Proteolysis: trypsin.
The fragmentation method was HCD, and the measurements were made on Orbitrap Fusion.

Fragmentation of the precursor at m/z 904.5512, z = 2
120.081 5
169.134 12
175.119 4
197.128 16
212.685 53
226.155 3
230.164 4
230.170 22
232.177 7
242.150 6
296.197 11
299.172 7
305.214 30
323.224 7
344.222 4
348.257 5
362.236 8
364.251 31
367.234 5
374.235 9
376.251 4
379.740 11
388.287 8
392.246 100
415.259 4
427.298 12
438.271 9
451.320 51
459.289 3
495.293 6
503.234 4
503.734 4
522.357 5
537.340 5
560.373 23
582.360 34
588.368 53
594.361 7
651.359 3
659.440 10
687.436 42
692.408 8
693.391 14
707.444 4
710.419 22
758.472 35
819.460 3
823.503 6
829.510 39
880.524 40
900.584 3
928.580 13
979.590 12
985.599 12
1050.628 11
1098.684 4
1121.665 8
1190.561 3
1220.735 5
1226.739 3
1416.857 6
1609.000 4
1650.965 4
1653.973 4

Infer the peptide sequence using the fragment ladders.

A neutral mass of 1807.088 Da follows from the precursor at m/z 904.5512 with charge 2+.

y ladder as read from the C-terminus, with water plus a proton (19.018) as the base:
y1 451.320: +432.302 = K(+304.21)
y2 582.360: +131.040 = M
y3 710.419: +128.059 = Q
y4 823.503: +113.084 = L/I
y5 880.524: +57.021 = G
y6 979.590: +99.066 = V
y7 1050.628: +71.038 = A
y8 1121.665: +71.037 = A
y9 1220.735: +99.070 = V
y11 1416.857: +196.122 = possibly P + V
Difference between MH+ and the last y ion: 391.24 = S with the terminal +304.21

In the b series, reading runs from the N-terminus and begins at a proton (1.007):
b1 392.246: +391.239 = S with the terminal +304.21
b3 588.368: +196.122 = possibly P + V
b4 687.436: +99.068 = V
b5 758.472: +71.036 = A
b6 829.510: +71.038 = A
b7 928.580: +99.070 = V
b8 985.599: +57.019 = G
b9 1098.684: +113.085 = L/I
b10 1226.739: +128.055 = Q
From the last b ion to the whole peptide (MH+ - H2O): 563.35 = possibly K(+304.21) + M

Reading, N- to C-terminus: (tmtpro)-S<196.122>VAAVGLQMK(tmtpro) (unresolved stretches are given as masses). Mass does not tell L from I, so L stands for either.

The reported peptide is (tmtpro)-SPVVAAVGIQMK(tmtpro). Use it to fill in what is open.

- PV: calculated 196.121, observed 196.122
Its calculated mass is 1807.089 Da, and the precursor gives 1807.088.

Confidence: 99%
Interpreted peaks: y1 (451.320); y2 (582.360); y3 (710.419); y4 (823.503); y5 (880.524); y6 (979.590); y7 (1050.628); y8 (1121.665); y9 (1220.735); y11 (1416.857); b1 (392.246); b3 (588.368); b4 (687.436); b5 (758.472); b6 (829.510); b7 (928.580); b8 (985.599); b9 (1098.684); b10 (1226.739); y3-H2O (692.408); y3-NH3 (693.391); a1 (364.251); a3 (560.373); a4 (659.440); a7 (900.584); PV-CO internal (169.134); PV internal (197.128); IQ internal (242.150); PVV internal (296.197); GIQ internal (299.172); PVVA internal (367.234); PVVAA internal (438.271); PVVAAV internal (537.340); whole tag (305.214)